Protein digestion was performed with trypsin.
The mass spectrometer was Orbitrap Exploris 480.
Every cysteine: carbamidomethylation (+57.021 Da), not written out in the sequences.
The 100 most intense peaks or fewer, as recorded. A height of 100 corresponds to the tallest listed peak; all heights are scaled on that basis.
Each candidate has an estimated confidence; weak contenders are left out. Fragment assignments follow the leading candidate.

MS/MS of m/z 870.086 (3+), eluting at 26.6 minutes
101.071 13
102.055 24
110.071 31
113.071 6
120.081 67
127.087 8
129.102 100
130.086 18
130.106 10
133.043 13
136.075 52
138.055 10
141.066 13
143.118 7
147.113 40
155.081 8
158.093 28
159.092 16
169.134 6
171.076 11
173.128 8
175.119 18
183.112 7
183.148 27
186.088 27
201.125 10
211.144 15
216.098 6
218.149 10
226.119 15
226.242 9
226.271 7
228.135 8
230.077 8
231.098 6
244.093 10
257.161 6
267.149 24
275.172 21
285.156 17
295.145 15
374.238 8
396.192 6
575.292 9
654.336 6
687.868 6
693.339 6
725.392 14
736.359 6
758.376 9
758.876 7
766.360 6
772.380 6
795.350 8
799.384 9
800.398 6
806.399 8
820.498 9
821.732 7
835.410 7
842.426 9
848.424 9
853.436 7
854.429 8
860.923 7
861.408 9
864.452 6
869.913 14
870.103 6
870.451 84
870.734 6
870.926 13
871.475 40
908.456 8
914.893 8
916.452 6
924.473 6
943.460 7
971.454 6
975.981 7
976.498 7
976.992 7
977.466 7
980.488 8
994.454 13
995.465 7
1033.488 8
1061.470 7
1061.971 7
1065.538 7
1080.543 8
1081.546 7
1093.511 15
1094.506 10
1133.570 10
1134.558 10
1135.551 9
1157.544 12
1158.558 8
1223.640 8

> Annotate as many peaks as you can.
* 147.113 = y1+ +K
* 218.149 = y2+ +A
* 275.172 = y3+ +G
* 374.238 = y4+ +V
* 820.498 = y8+
* 1223.640 = y11+ +CDK
* 758.376 = y13++ +YE
* 975.981 = y17++
* 1033.488 = y18++ +D
* 1157.544 = y20++ +TF
* 295.145 = b2+ +FF
* 396.192 = b3+ +T
* 795.350 = b6+ +FDH
* 994.454 = b8+ +QA
* 1093.511 = b9+ +V
* 1061.470 = b17++
* 129.102 = y1-H2O+
* 130.086 = y1-NH3+
* 201.125 = y2-NH3+
* 257.161 = y3-H2O+
* 799.384 = y14-NH3++
* 914.893 = b15-NH3++
* 267.149 = a2+
* 228.135 = int VGA
* 101.071 = Q immonium
* 102.055 = E immonium
* 110.071 = H immonium
* 120.081 = F immonium
* 133.043 = C(cam) immonium
* 136.075 = Y immonium
* 130.106 = y1-H2O+ isotope
* 758.876 = y13++ isotope
* 995.465 = b8+ isotope
* 1061.971 = b17++ isotope
* 1094.506 = b9+ isotope

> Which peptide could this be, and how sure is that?
FFTFDHQAVYECDKGYILVGAK (confident, 99%)

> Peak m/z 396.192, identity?
That peak, m/z 396.192, is b3+: the first 3 residues (FFT), charge 1+.

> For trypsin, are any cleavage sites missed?
1, on the C-terminal side of K14.

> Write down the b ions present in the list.
b2, b3, b6, b8, b9 and b17.